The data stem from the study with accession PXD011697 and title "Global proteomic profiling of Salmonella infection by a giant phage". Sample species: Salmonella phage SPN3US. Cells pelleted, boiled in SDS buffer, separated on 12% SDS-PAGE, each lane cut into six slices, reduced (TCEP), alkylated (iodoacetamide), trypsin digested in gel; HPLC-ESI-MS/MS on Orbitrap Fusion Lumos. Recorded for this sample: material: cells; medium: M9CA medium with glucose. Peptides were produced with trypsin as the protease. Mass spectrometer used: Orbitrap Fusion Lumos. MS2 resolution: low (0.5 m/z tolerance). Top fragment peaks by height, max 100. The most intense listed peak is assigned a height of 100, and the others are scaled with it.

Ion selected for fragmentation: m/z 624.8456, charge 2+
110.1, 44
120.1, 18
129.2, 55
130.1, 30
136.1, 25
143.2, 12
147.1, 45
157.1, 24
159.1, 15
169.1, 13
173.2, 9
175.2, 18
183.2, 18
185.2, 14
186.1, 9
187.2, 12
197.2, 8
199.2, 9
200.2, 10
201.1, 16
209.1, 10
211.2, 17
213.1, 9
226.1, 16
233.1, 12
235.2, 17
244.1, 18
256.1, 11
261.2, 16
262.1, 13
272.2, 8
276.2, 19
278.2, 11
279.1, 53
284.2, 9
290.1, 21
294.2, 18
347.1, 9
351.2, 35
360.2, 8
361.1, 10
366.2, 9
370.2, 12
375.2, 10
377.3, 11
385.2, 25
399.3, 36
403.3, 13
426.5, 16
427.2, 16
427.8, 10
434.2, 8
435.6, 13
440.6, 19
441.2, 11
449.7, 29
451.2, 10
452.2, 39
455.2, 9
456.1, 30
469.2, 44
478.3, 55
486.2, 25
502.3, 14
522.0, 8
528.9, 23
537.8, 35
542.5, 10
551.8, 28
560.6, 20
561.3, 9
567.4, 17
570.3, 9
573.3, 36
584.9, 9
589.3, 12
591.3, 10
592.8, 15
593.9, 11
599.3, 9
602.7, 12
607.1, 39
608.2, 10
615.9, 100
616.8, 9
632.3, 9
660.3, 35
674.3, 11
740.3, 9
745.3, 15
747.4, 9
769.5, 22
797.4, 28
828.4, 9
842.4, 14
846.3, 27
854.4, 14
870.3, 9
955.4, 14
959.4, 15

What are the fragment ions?
110.1	immonium H
120.1	immonium F
129.2	a1 or y1-H2O
147.1	y1
256.1	b2
276.2	y2-H2O
294.2	y2
351.2	y3
375.2	a3
385.2	b3-H2O
399.3	b7^2+
403.3	b3
434.2	y4-H2O
452.2	y4
478.3	b9^2+
502.3	b4
589.3	y5
615.9	p-H2O^2+
660.3	b6
747.4	y7
797.4	b7
828.4	y8-H2O
846.3	y8

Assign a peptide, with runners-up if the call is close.
RVFVTGHTGFK
Probability: 99%

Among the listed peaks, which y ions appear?
y1, y2, y3, y4, y5, y7 and y8.

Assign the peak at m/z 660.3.
m/z 660.3 is b6: the first 6 residues (RVFVTG), charge 1+.